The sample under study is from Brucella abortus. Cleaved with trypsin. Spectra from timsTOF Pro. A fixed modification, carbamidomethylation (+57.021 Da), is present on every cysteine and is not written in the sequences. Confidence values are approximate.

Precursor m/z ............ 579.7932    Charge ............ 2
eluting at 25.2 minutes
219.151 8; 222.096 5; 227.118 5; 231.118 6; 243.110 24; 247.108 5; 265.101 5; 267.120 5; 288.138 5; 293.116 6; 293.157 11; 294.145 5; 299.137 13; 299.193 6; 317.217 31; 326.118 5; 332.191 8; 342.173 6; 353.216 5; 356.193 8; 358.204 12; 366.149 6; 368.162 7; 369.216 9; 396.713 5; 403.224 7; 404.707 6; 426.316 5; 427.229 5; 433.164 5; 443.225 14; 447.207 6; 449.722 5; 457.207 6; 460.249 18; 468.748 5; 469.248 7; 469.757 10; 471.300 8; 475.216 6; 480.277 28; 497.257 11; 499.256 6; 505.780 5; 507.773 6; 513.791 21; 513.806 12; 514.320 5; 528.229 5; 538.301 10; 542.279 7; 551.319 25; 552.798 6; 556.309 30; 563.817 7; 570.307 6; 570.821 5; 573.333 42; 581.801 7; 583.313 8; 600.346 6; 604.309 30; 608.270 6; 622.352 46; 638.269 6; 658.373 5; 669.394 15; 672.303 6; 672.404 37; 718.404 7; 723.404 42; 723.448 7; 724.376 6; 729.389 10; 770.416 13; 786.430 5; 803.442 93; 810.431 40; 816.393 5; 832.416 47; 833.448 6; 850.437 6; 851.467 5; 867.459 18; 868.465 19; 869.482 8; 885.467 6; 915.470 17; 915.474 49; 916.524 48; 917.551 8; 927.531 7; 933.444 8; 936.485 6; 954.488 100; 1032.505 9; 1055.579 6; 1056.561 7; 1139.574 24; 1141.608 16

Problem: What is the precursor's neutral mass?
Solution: Applying (m/z − 1.00728) × 2 yields 1157.572 Da.

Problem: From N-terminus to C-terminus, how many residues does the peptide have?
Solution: The peptide has 12 residues.

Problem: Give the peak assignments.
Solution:
- 954.488: y10
- 622.352: y6
- 723.404: y7
- 810.431: y8
- 317.217: y3
- 480.277: y4
- 551.319: y5
- 868.465: y9 isotope
- 867.459: y9
- 542.279: y11-H2O²⁺
- 850.437: y9-NH3
- 608.270: b7
- 936.485: y10-H2O
- 396.713: y8-H2O²⁺
- 468.748: y10-H2O²⁺

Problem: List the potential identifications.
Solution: GFSGSTAAYGLK
Conf.: 99%
Next best: none
Probably mixed in: NQIMVLQGQK, 2+, precursor 579.82. Ions: b2 243.110, y3 332.191, b3 356.193, y4 460.249, y5 573.333, y6 672.404, y7 803.442, y8 916.524